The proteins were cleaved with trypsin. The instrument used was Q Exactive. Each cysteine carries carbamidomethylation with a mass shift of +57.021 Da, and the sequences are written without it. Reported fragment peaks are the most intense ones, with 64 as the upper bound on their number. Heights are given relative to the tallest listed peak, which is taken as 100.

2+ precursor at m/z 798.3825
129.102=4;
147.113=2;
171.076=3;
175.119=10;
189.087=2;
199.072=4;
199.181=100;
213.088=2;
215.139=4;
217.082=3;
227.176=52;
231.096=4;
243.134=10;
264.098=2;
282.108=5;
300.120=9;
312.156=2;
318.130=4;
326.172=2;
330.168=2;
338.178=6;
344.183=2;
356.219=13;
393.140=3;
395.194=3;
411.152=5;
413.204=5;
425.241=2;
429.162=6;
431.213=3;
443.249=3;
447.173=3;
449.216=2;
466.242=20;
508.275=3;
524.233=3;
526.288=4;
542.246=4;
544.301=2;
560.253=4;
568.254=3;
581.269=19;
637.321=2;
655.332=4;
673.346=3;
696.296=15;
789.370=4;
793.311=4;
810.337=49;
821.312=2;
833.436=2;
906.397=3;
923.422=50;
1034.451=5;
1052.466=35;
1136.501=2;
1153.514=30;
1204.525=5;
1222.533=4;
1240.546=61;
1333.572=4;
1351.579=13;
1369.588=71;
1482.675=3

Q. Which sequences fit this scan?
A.
  LIESTELNDDQYR 0.99

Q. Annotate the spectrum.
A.
  175.119 y1
  466.242 y3
  581.269 y4
  696.296 y5
  810.337 y6
  923.422 y7
  1052.466 y8
  1153.514 y9
  1240.546 y10
  1369.588 y11
  1482.675 y12
  227.176 b2
  356.219 b3
  443.249 b4
  544.301 b5
  673.346 b6
  449.216 y3-NH3
  793.311 y6-NH3
  906.397 y7-NH3
  1034.451 y8-H2O
  568.254 y9-H2O 2+
  1222.533 y10-H2O
  1351.579 y11-H2O
  425.241 b4-H2O
  526.288 b5-H2O
  655.332 b6-H2O
  199.181 a2
  789.370 precursor-H2O 2+
  171.076 ST-H2O internal
  189.087 ST internal
  199.072 ES-H2O internal
  213.088 TE-H2O internal
  215.139 IE-CO internal
  217.082 ES internal
  231.096 TE internal
  243.134 IE internal
  300.120 EST-H2O internal
  312.156 IES-H2O internal
  318.130 EST internal
  326.172 TEL-H2O internal
  330.168 IES internal
  344.183 TEL internal
  431.213 IEST internal
  447.173 ESTE internal

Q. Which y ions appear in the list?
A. y1, y3, y4, y5, y6, y7, y8, y9, y10, y11 and y12.

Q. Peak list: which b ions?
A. b2, b3, b4, b5 and b6.

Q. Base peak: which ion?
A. Ion: a2. m/z: 199.181. Corresponds to the first 2 residues (LI), charge 1+, minus CO.

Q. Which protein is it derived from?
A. Isoform 11c of Myosin heavy chain, muscle (Mhc, P05661-11), residues 744 to 756.